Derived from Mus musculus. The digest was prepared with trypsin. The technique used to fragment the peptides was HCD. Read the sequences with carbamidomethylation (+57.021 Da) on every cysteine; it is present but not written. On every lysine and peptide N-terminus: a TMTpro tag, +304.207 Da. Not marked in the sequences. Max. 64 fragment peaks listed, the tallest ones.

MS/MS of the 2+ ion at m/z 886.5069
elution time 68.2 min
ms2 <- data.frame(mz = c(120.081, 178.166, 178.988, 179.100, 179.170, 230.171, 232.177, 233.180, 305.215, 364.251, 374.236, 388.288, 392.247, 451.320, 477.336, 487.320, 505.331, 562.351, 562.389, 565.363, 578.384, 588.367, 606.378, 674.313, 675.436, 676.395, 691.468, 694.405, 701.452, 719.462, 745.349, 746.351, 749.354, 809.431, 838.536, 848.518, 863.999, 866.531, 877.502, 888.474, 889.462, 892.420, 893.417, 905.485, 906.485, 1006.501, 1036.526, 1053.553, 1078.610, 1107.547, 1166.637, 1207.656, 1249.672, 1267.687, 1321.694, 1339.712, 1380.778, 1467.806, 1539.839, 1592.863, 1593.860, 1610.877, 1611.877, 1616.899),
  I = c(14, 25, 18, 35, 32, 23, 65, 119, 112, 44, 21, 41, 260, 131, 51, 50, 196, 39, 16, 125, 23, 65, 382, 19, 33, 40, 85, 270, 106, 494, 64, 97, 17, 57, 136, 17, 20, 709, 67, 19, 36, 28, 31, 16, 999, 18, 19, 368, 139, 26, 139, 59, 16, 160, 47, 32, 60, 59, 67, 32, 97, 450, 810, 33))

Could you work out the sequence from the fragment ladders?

For precursor m/z 886.5069 and charge 2+: neutral mass 1770.999 Da.

y series (read from the C-terminus; start 19.018, water plus a proton):
y1 451.320: +432.302 = K(+304.21)
y2 565.363: +114.043 = N
y3 694.405: +129.042 = E
y4 809.431: +115.026 = D
y5 906.485: +97.054 = P
y6 1053.553: +147.068 = F
y7 1166.637: +113.084 = L/I
y8 1267.687: +101.050 = T
y9 1380.778: +113.091 = L/I
Intact peptide (MH+) less the final y ion: 391.23 = S with the terminal +304.21

b series | from N-terminus | start H+ (1.007):
b1 392.247: +391.240 = S with the terminal +304.21
b2 505.331: +113.084 = L/I
b3 606.378: +101.047 = T
b4 719.462: +113.084 = L/I
b5 866.531: +147.069 = F
b7 1078.610: +212.079 = possibly D + P
b8 1207.656: +129.046 = E
b9 1321.694: +114.038 = N
Gap between the last b ion and the whole peptide (MH+, less water): 432.30 = K(+304.21)

Spectrum assigned to SITLFPDENK (calc. 1771.001 Da). These steps cannot tell L from I.

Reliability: 99%
Assigned peaks: 120.08 (imm(F)), 305.22 (tag ion), 364.25 (a1), 392.25 (b1), 451.32 (y1), 477.34 (a2), 487.32 (b2-H2O), 505.33 (b2), 565.36 (y2), 578.38 (a3), 588.37 (b3-H2O), 606.38 (b3), 676.40 (y3-H2O), 691.47 (a4), 694.41 (y3), 701.45 (b4-H2O), 719.46 (b4), 809.43 (y4), 838.54 (a5), 848.52 (b5-H2O), 866.53 (b5), 877.50 (precursor-H2O++), 888.47 (y5-H2O), 889.46 (y5-NH3), 906.49 (y5), 1036.53 (y6-NH3), 1053.55 (y6), 1078.61 (b7), 1166.64 (y7), 1207.66 (b8), 1249.67 (y8-H2O), 1267.69 (y8), 1321.69 (b9), 1380.78 (y9)